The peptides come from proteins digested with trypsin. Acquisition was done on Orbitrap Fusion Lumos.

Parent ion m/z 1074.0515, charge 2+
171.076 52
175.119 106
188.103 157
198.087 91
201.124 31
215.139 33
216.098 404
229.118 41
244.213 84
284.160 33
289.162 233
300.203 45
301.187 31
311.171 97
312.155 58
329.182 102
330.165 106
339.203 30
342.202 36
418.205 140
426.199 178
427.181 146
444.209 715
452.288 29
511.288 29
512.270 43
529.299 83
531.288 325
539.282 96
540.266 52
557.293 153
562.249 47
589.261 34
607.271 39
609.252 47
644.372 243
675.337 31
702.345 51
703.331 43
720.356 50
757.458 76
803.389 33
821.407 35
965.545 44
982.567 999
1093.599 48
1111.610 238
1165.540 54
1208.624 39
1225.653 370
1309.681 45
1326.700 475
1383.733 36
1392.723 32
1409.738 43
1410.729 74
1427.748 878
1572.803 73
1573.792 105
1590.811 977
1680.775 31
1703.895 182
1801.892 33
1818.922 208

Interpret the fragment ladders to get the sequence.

Precursor record: m/z 1074.0515 | charge 2+ | neutral mass 2146.088 Da.

Stepping through the y ions from the C-terminus, beginning from water plus a proton (19.018):
y1 175.119: +156.101 = R
y2 289.162: +114.043 = N
y3 418.205: +129.043 = E
y4 531.288: +113.083 = L/I
y5 644.372: +113.084 = L/I
y6 757.458: +113.086 = L/I
y8 982.567: +225.109 = maybe P + Q; order not shown
y9 1111.610: +129.043 = E
y10 1225.653: +114.043 = N
y11 1326.700: +101.047 = T
y12 1427.748: +101.048 = T
y13 1590.811: +163.063 = Y
y14 1703.895: +113.084 = L/I
y15 1818.922: +115.027 = D
Final y -> MH+: 328.17 = a stretch that the mass alone does not identify

The b ladder begins at 1.007 (a proton) and is read from the N-terminus:
b2 216.098: +215.091 = maybe N + T, or Q + S; order not shown
b3 329.182: +113.084 = L/I
b4 444.209: +115.027 = D
b5 557.293: +113.084 = L/I
b6 720.356: +163.063 = Y
b7 821.407: +101.051 = T
b(n) 1165.540: +344.133 = a stretch that the mass alone does not identify

What the steps support is [215.091 Da]LDLYTTNE[225.109 Da]LLLENR; they leave the rest open. I and L are not distinguished.

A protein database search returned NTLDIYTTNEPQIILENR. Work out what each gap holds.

215.091 Da is NT, whose residues add up to 215.091.
225.109 Da is PQ, whose residues add up to 225.111.
Whole peptide: calculated 2146.091 Da, measured 2146.088.

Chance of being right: 0.99
Marked peaks: {"175.119": "y1+", "188.103": "a2+", "198.087": "b2-H2O+", "201.124": "internal-LD-CO", "215.139": "internal-TL", "216.098": "b2+", "229.118": "internal-LD", "289.162": "y2+", "301.187": "a3+", "311.171": "b3-H2O+", "312.155": "b3-NH3+", "329.182": "b3+", "330.165": "internal-TLD", "339.203": "internal-PQI", "342.202": "internal-LDI", "418.205": "y3+", "426.199": "b4-H2O+", "427.181": "b4-NH3+", "444.209": "b4+", "452.288": "internal-PQII", "529.299": "a5+", "531.288": "y4+", "539.282": "b5-H2O+", "540.266": "b5-NH3+", "557.293": "b5+", "644.372": "y5+", "702.345": "b6-H2O+", "703.331": "b6-NH3+", "720.356": "b6+", "757.458": "y6+", "803.389": "b7-H2O+", "821.407": "b7+", "965.545": "y8-NH3+", "982.567": "y8+", "1093.599": "y9-H2O+", "1111.610": "y9+", "1165.540": "b10+", "1208.624": "y10-NH3+", "1225.653": "y10+", "1309.681": "y11-NH3+", "1326.700": "y11+", "1409.738": "y12-H2O+", "1410.729": "y12-NH3+", "1427.748": "y12+", "1572.803": "y13-H2O+", "1573.792": "y13-NH3+", "1590.811": "y13+", "1703.895": "y14+", "1801.892": "y15-NH3+", "1818.922": "y15+"}